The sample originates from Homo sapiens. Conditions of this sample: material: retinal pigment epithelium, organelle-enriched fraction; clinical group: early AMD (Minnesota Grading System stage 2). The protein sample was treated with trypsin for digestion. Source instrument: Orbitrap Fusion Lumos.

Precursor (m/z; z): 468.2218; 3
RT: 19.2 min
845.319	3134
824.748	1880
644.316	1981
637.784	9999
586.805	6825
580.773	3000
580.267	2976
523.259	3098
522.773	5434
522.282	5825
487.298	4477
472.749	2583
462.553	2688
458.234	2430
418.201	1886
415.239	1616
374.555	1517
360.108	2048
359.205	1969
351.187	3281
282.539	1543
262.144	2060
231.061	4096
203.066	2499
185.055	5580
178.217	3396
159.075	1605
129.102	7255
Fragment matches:
129.102  y1-H2O
203.066  a2
231.061  b2
360.108  b3
415.239  y7^2+
462.553  p-NH3^3+
472.749  y8^2+
487.298  y4
522.282  y9^2+
586.805  y10^2+
644.316  y11^2+
845.319  b7
Possible identities:
1) DDEVDRDAPSRK: secure
Modified residues: none; Mass error: -3.5 ppm; Backbone bonds with an ion: 7 of 11; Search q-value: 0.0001; Taxon: Homo sapiens; Neutral mass: 1401.644 Da; Order not shown by the fragments: R6-D7, P9-K12